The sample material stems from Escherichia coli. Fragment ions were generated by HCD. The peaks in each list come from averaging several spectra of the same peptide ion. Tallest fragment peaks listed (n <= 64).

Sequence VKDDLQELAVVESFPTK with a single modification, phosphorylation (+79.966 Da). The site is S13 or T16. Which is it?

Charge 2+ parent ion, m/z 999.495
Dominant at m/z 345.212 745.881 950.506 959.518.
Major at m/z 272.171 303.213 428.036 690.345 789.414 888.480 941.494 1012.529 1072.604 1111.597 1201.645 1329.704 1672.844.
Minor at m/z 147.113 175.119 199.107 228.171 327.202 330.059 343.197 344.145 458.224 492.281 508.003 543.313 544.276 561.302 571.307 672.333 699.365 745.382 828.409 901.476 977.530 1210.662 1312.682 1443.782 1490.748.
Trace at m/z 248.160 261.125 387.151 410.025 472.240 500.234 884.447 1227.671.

Localized to S13: VKDDLQELAVVES[+79.9663]FPTK. y2 at 248.160, y3 at 345.212 and y4 at 492.281: consistent with S13, not with T16.

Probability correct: 0.99
Annotation: y1 at 147.11; y2 at 248.16; y3 at 345.21; y4 at 492.28; b2 at 228.17; b3 at 343.20; b4 at 458.22; b5 at 571.31; b6 at 699.37; b7 at 828.41; b8 at 941.49; b9 at 1012.53; b10 at 1111.60; b11 at 1210.66; y3-H2O at 327.20; y5-H3PO4 at 561.30; y6-H3PO4 at 690.35; y7-H3PO4 at 789.41; y8-H3PO4 at 888.48; y9-H3PO4 at 959.52; y10-H3PO4 at 1072.60; y11-H3PO4 at 1201.65; y12-H3PO4 at 1329.70; y15-H3PO4 at 1672.84; a5 at 543.31; precursor-H3PO4(2+) at 950.51; internal PT at 199.11; internal DDL at 344.15; internal KDDL at 472.24